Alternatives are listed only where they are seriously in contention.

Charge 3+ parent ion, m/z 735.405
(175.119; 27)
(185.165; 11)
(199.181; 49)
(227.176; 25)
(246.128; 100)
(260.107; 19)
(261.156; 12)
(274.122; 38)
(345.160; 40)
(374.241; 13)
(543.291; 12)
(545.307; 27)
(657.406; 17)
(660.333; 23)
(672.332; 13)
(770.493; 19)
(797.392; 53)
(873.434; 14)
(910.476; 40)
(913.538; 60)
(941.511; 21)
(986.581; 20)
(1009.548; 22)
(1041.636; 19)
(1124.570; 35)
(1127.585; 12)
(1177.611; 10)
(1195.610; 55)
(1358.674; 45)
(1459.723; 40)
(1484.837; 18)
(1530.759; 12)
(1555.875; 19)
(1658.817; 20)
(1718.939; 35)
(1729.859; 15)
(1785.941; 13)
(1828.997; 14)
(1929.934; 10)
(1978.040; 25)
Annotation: 261.156 is y3 +GGK, 374.241 is y4 +L, 913.538 is y9, 1041.636 is y10 +K, 1484.837 is y14, 1555.875 is y15 +A, 1718.939 is y16 +Y, 1978.040 is y18 +MQ, 227.176 is b2 +LI, 1828.997 is y17-H2O, 199.181 is a2
Best candidate: LIMQYASENLKPVTLELGGK
Reliability: 90%
Neutral mass: 2203.193 Da

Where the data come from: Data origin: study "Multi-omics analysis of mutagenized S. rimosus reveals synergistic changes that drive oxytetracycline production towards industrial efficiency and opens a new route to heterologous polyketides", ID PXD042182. The sample comes from Streptomyces rimosus subsp. rimosus. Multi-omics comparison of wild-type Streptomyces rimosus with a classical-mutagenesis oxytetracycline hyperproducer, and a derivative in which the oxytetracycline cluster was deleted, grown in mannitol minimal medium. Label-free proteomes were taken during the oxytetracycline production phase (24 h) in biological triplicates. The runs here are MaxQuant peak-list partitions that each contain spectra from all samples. Sample conditions: material: cells. Cleaved with trypsin. Run on Q Exactive HF. The peak lists were processed by MaxQuant, which moves fragments of known charge to their 1+ m/z.